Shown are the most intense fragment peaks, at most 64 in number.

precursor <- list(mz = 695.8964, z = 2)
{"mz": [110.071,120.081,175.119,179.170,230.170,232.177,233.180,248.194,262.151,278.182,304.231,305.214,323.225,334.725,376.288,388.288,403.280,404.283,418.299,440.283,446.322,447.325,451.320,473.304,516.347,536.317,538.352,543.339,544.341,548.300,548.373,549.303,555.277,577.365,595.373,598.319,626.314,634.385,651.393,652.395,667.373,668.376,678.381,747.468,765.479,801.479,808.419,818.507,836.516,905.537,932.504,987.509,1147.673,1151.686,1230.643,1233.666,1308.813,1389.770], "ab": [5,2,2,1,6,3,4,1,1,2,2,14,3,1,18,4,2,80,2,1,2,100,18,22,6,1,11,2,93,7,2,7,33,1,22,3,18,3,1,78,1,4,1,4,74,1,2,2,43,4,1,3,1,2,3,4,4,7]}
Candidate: [TMTpro]-VC[Trioxidation]ALGGSK[TMTpro], 90%
PTMs: a TMTpro tag on the N-terminus, trioxidation on C2 and a TMTpro tag on K8
Mass error: -0.0 ppm
Bond coverage: 7 of 7
Protein: WD repeat-containing protein 1 (Wdr1, Q5RKI0)
Protein positions: 224-231
Measured neutral mass: 1389.778 Da
Assigned peaks: 451.320: y1, 538.352: y2, 595.373: y3, 652.395: y4, 765.479: y5, 836.516: y6, 987.509: y7, 404.283: b1, 555.277: b2, 626.314: b3, 577.365: y3-H2O, 634.385: y4-H2O, 747.468: y5-H2O, 818.507: y6-H2O, 376.288: a1, 598.319: a3, 305.214: whole tag

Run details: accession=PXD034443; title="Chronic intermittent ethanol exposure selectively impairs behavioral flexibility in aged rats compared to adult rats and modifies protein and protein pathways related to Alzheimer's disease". Sample organism: Rattus norvegicus. The sample: material: hippocampus; time: aged (70 weeks old at start); tmt mix: ethanol gavage and water gavage rats; fraction: 8. The protease here was trypsin. Measurements were performed with Q Exactive HF as the instrument.